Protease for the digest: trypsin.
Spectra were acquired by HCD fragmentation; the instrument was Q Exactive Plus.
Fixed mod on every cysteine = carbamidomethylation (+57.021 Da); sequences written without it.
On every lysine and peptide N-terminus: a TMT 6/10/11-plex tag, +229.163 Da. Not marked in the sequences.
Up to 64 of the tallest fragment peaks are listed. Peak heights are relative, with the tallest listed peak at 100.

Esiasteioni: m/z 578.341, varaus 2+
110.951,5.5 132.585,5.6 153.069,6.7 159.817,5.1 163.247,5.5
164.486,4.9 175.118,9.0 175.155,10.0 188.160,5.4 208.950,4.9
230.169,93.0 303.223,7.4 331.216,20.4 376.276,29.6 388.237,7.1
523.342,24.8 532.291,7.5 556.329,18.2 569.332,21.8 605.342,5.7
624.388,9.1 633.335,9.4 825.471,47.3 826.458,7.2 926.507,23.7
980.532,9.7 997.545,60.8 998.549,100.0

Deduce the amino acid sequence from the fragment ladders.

Neutral precursor mass: 1154.667 Da, from m/z 578.341 at charge 2+.

In the y series, reading runs from the C-terminus and begins at water plus a proton (19.018):
y1 376.276: +357.258 = K(+229.16)
y2 523.342: +147.066 = F
y3 624.388: +101.046 = T
y 825.471: +201.083 = a mass that would fit N + S
From the last y ion to the whole peptide (MH+): 330.20 = T with the terminal +229.16

We read the b series from the N-terminus, starting from a proton (1.007):
b1 331.216: +330.209 = T with the terminal +229.16
b2 388.237: +57.021 = G
b4 532.291: +144.054 = a mass that would fit G + S
b5 633.335: +101.044 = T
From the last b ion to the whole peptide (MH+, less water): 504.33 = a mass that would fit F + K(+229.16)

Combined: TG[144.054]TFK. These steps give only the mass of each gap.

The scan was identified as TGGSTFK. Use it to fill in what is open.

- GS: calculated 144.053, observed 144.054
Whole peptide: calculated 1154.670 Da, measured 1154.667.

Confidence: 99%
Fragment ions: cleaved tag (230.17); y6 (825.47); y1 (376.28); y2 (523.34); parent-H2O++ (569.33); b1 (331.22); b5 (633.34); y3 (624.39); b4 (532.29); a1 (303.22); b2 (388.24); a5 (605.34)